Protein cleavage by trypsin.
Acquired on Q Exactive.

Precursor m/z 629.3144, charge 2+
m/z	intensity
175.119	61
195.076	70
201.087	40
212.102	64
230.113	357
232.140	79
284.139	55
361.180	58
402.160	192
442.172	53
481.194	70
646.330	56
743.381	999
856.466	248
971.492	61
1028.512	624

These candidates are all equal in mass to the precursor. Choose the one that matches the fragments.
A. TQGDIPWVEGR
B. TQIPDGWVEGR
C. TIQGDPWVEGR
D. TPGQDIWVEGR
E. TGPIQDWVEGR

Answer: A (TQGDIPWVEGR).

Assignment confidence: 99%
Ion assignments: y6 = 743.381 | y9 = 1028.512 | b2 = 230.113 | y7 = 856.466 | b4 = 402.160 | y2 = 232.140 | b2-H2O = 212.102 | y8 = 971.492 | y1 = 175.119 | y3 = 361.180 | y5 = 646.330 | PW internal = 284.139